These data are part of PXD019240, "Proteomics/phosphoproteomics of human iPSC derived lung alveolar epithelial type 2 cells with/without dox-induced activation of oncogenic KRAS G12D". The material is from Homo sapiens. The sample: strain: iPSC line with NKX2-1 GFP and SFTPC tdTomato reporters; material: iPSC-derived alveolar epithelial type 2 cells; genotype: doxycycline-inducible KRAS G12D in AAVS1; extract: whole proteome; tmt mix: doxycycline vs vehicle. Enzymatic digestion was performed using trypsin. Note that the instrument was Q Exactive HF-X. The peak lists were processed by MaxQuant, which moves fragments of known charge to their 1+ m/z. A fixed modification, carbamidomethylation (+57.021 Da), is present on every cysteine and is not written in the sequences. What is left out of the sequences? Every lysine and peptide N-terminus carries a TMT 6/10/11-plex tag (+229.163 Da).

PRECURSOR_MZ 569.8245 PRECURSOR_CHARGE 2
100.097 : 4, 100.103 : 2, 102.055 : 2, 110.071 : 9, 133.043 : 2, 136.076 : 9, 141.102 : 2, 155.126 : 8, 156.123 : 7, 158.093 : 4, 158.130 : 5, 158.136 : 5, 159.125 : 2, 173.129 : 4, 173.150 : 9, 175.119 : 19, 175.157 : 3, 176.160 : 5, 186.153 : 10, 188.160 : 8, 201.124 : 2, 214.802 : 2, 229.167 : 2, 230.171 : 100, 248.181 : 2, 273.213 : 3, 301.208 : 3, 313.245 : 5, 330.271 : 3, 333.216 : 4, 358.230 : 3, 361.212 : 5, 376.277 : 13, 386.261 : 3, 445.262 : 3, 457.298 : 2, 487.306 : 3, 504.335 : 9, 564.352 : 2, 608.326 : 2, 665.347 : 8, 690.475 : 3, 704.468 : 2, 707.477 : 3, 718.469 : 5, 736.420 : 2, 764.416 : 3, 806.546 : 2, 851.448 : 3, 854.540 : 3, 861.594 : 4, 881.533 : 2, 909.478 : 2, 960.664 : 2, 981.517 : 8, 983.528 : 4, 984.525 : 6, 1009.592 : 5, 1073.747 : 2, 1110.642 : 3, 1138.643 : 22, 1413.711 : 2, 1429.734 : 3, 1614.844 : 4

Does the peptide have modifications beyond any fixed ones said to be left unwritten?
No modifications to list.

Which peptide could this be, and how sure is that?
AGSYGVSIR [99%]

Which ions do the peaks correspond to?
y1 +R = 175.119 | b1 +A = 301.208 | b2 +G = 358.230 | b3 +S = 445.262 | b4 +Y = 608.326 | b5 +G = 665.347 | b6 +V = 764.416 | b7 +S = 851.448 | y1-NH3 = 158.093 | a1 = 273.213 | a6 = 736.420 | prec = 1138.643 | imm(Y) = 136.076 | tag ion = 230.171

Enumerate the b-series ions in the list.
b1, b2, b3, b4, b5, b6 and b7.

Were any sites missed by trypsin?
No missed sites.

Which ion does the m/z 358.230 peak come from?
mz=358.230; ion=b2; description=the first 2 residues (AG), charge 1+

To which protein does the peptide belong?
Cingulin-like protein 1 (CGNL1, Q0VF96), residues 37 to 45.